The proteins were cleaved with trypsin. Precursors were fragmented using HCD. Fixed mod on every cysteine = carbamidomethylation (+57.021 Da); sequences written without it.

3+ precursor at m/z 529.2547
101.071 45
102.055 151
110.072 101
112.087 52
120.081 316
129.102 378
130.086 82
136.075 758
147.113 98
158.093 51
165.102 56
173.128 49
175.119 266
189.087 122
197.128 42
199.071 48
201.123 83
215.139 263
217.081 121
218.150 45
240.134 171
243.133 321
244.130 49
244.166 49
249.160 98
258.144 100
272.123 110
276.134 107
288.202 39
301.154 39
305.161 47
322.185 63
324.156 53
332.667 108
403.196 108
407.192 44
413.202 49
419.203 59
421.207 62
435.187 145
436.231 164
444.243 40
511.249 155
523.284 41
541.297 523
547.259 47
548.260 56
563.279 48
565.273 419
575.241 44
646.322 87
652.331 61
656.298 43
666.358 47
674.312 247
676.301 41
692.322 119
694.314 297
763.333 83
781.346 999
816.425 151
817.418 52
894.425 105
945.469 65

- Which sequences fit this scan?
  EKN(+0.98)GVYISEENFR - 98%

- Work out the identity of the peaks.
    102.055 a1
  112.087 R-NH3 immonium
  120.081 F immonium
  136.075 Y immonium
  158.093 y1-NH3
  173.128 internal-IS-CO
  175.119 y1
  189.087 internal-SE-CO
  199.071 internal-SE-H2O
  201.123 internal-IS
  217.081 internal-SE
  240.134 b2-H2O
  244.130 internal-KN(+0.98)
  258.144 b2
  272.123 internal-N(+0.98)GV
  305.161 y2-NH3
  322.185 y2
  419.203 y3-NH3
  435.187 internal-N(+0.98)GVY
  436.231 y3
  511.249 b9(2+)
  547.259 y4-H2O
  565.273 y4
  656.298 y11-NH3(2+)
  674.312 b6-H2O
  676.301 y5-H2O
  692.322 b6
  694.314 y5
  763.333 y6-H2O
  781.346 y6
  894.425 y7

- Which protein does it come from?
  Kinesin-like protein KIF11 (KIF11, P52732), residues 394 to 406.

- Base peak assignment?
  m/z 781.346: y6, the last 6 residues (SEENFR), charge 1+.

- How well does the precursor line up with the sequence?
  Using the theoretical m/z of 529.2546, one obtains an error of +0.2 ppm.